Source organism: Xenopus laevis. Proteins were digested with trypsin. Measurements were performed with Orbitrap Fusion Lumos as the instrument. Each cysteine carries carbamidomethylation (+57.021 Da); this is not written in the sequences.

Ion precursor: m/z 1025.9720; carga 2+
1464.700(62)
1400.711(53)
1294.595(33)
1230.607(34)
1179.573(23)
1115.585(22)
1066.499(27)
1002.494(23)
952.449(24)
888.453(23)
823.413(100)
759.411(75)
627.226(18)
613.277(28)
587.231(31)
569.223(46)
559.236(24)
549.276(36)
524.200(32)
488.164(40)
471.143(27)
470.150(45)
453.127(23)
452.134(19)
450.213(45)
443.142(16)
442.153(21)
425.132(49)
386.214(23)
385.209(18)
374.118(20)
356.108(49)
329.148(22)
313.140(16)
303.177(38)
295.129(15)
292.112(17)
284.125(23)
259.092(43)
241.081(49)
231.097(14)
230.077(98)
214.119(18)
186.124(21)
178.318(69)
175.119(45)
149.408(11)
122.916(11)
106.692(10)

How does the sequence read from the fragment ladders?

The precursor at m/z 1025.9720, charge 2+, has a neutral mass of 2049.929 Da.

y series | from C-terminus | start H2O + H+ (19.018):
y1 175.119: +156.101 = R
y2 303.177: +128.058 = Q
y3 450.213: +147.036 = M(+15.99)
y4 613.277: +163.064 = Y
y6 823.413: +210.136 = maybe L/I + P; order not shown
y7 952.449: +129.036 = E
y8 1066.499: +114.050 = N
y9 1179.573: +113.074 = L/I
y10 1294.595: +115.022 = D
y12 1464.700: +170.105 = maybe A + V, or G + L/I; order not shown
From the final y ion to the full peptide (MH+): 586.24 = a gap, not read here

The b ions, taken from the N-terminus, build up from a proton (1.007):
b2 259.092: +258.085 = tentatively E + E
b3 374.118: +115.026 = D
b4 488.164: +114.046 = N
b5 587.231: +99.067 = V

The steps fix {258.085}DNV{170.105}DLNE{210.136}YM(ox)QR, where a mass stands for residues that they leave open. I and L are not distinguished.

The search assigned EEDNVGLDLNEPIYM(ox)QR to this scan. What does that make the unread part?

EE weighs 258.085, for the gap of 258.085.
GL weighs 170.106, for the gap of 170.105.
PI weighs 210.137, for the gap of 210.136.
Whole peptide: calculated 2049.931 Da, measured 2049.929.

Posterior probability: 99%
Fragment annotation:
  175.119 y1
  303.177 y2
  450.213 y3
  613.277 y4
  823.413 y6
  952.449 y7
  1066.499 y8
  1179.573 y9
  1294.595 y10
  1464.700 y12
  259.092 b2
  374.118 b3
  488.164 b4
  587.231 b5
  386.214 y3-64
  549.276 y4-64
  759.411 y6-64
  888.453 y7-64
  1002.494 y8-64
  1115.585 y9-64
  1230.607 y10-64
  1400.711 y12-64
  241.081 b2-18
  356.108 b3-18
  470.150 b4-18
  569.223 b5-18
  627.226 b6-17
  231.097 a2
  559.236 a5
  186.124 internal-NV-28
  214.119 internal-NV
  230.077 internal-DN
  329.148 internal-DNV
  385.209 internal-VGLD